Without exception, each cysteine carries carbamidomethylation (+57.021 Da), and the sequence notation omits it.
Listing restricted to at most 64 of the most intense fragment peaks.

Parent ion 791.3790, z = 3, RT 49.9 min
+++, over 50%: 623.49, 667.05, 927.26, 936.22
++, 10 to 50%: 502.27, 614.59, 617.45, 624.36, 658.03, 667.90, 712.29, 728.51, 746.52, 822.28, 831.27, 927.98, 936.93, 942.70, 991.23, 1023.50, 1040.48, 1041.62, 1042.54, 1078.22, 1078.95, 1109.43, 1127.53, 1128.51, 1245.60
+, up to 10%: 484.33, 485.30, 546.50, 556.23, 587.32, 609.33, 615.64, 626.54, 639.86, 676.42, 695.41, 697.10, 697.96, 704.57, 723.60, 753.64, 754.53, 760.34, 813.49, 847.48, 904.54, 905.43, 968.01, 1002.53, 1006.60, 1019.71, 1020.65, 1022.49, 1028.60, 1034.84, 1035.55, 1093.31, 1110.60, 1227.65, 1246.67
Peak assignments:
  623.49 y12^2+
  936.22 y18^2+
  927.26 b9 or y18-H2O^2+
  667.05 y13^2+
  614.59 y12-H2O^2+
  831.27 y16^2+
  1127.53 b11
  1078.22 b21^2+
  502.27 b5
  1040.48 b10
  1128.51 b11 13C
  746.52 y7
  1245.60 y12
  617.45 y6
  712.29 b7
  1023.50 b10-NH3
  1019.71 y20-H2O^2+ or y10
  904.54 y9
  813.49 b8
  1034.84 b20^2+
  1246.67 y12 13C
  847.48 y8
  723.60 y14^2+
  546.50 y5
  905.43 y9 13C
  754.53 b15-H2O^2+
  1002.53 y10-NH3
  1022.49 b10-H2O
  1028.60 y20^2+
Best match: DNSGQPITNLSPEDGTEAQLSAK
Certainty: confident, 99%
Mods: none
Formula: C97H158N28O41
Monoisotopic mass: 2371.1139 Da
Explained intensity: 63%
Backbone bonds with an ion: 14 of 22
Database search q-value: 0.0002
From protein: Uncharacterized protein (TCDM_05339, V5AZ24)
Position in protein: 238-260
Organism: Trypanosoma cruzi
Observed mass: 2371.115 Da

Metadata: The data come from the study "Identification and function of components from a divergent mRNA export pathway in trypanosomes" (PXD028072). The analysed material came from Trypanosoma cruzi Dm28c. Experimental condition: strain: Dm28c; genotype: wild type. Proteolysis was carried out with trypsin. Data were collected on LTQ Orbitrap XL ETD. Fragment tolerance: 0.5 m/z.